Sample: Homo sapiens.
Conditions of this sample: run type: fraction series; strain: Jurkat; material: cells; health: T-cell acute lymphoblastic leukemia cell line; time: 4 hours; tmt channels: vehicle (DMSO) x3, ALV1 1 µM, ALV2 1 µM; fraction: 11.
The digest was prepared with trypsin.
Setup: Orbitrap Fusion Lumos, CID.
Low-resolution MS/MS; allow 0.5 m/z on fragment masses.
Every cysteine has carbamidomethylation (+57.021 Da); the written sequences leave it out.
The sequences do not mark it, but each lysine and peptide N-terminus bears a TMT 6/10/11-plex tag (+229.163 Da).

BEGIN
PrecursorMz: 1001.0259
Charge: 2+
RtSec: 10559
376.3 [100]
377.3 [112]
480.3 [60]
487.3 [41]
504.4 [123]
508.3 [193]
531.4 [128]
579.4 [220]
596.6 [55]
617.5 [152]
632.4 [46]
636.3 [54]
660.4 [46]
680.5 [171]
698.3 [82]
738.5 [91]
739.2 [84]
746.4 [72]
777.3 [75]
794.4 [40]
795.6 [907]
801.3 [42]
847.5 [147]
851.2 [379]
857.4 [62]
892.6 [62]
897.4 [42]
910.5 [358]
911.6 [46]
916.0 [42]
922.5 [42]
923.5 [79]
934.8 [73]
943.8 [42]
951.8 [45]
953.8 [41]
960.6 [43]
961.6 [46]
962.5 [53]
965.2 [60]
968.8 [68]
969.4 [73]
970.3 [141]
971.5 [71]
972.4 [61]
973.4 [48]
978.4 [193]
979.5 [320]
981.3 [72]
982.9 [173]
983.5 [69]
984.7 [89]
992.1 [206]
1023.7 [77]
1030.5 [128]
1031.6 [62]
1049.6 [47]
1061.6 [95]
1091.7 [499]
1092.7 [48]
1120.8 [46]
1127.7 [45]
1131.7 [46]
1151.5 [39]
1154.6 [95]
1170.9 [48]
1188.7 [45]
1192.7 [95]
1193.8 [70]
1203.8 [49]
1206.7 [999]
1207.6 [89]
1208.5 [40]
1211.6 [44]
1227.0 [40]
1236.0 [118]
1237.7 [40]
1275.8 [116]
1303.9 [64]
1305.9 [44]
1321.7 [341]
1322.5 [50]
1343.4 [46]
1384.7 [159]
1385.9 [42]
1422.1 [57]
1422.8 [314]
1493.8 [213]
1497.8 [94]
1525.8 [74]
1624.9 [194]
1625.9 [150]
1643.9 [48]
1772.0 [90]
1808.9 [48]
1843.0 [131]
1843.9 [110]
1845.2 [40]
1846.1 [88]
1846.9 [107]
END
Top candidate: FMATN(deam)DLMTELQK
P(correct): 99%
Alternatives: none in contention
Mods: deamidation on N5 | Molecular formula: C82[13C]8H147N17[15N]2O27S2 | Explained intensity: 56% | Backbone bonds with an ion: 12 of 12 | Source protein: Cullin-associated NEDD8-dissociated protein 1 (CAND1, Q86VP6) | Residues: 24-36 | Species: Homo sapiens | Order not shown by the fragments: none
Annotated peaks: 376.3 [y1], 377.3 [b1], 480.3 [a2], 487.3 [y2-NH3], 504.4 [y2], 508.3 [b2], 579.4 [b3], 617.5 [y3], 680.5 [b4], 738.5 [y11-H2O²⁺], 746.4 [y4], 795.6 [b5], 847.5 [y5], 910.5 [b6], 911.6 [b6 iso1], 960.6 [y6-H2O], 961.6 [y6-NH3], 992.1 [parent-H2O²⁺], 1023.7 [b7], 1091.7 [y7], 1092.7 [y7 iso1], 1154.6 [b8], 1188.7 [y8-H2O], 1206.7 [y8], 1207.6 [y8 iso1], 1237.7 [b9-H2O], 1321.7 [y9], 1322.5 [y9 iso1], 1384.7 [b10], 1422.8 [y10], 1493.8 [y11], 1497.8 [b11], 1624.9 [y12], 1625.9 [b12]